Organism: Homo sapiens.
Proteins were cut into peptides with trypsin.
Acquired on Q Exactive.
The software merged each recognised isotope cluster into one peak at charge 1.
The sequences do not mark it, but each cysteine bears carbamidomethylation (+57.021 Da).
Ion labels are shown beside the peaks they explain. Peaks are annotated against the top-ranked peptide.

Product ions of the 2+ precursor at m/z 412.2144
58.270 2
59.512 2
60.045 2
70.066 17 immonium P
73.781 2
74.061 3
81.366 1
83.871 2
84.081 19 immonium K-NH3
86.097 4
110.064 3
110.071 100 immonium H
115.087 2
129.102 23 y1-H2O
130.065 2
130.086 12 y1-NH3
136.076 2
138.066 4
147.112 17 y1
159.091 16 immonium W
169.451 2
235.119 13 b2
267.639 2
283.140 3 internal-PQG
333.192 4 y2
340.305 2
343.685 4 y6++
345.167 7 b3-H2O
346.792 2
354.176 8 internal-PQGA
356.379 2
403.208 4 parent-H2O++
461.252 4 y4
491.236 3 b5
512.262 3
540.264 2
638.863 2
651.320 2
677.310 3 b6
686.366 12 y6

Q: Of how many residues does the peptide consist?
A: It contains 7 residues.

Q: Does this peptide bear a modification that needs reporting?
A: Negative.

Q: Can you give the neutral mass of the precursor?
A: From (m/z − 1.00728) × 2 we get 822.414 Da.

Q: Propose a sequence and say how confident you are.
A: HPQGAWK (95%)

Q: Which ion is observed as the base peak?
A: m/z 110.071: immonium H, the immonium ion of histidine.

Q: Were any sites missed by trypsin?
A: None present.